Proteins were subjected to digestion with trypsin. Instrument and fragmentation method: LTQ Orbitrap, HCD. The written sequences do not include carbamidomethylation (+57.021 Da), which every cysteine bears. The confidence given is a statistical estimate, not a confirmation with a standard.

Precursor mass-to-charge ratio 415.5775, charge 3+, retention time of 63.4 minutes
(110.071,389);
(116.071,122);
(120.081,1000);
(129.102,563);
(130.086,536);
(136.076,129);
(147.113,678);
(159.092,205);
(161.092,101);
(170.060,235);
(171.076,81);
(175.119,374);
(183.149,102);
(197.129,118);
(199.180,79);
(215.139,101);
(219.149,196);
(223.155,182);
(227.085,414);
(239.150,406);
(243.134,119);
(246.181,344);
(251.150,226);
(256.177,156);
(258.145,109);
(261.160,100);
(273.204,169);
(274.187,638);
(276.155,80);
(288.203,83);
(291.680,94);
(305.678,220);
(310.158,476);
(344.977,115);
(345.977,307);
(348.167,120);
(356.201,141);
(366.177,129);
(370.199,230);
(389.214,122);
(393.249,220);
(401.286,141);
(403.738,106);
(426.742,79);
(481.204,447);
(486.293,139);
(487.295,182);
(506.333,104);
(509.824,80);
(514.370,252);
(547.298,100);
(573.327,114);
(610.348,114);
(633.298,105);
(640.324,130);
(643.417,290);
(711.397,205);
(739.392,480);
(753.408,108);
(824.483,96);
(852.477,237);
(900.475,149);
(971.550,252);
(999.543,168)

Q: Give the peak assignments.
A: 147.113 is y1, 246.181 is y2, 393.249 is y3, 197.129 is y3²⁺, 506.333 is y4, 573.327 is y7²⁺, 256.177 is b2, 610.348 is b3, 305.678 is b3²⁺, 739.392 is b4, 370.199 is b4²⁺, 852.477 is b5, 426.742 is b5²⁺, 999.543 is b6, 129.102 is y1-H2O, 130.086 is y1-NH3, 239.150 is b2-NH3, 120.081 is b2-NH3²⁺, 711.397 is a4, 824.483 is a5, 971.550 is a6, 640.324 is int(RK[Biotin]E), 753.408 is int(RK[Biotin]EL)

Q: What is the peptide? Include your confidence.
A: VRK[Biotin]ELFVK [90%]

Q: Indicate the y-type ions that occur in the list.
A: y1, y2, y3, y4 and y7.

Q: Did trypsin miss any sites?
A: 1 missed: after R2.

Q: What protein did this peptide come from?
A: Transcriptional regulator ATRX (Atrx, Q61687), residues 574 to 581.

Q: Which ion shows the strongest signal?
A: Ion: b2-NH3²⁺. m/z: 120.081. Corresponds to the first 2 residues (VR), charge 2+ after loss of ammonia.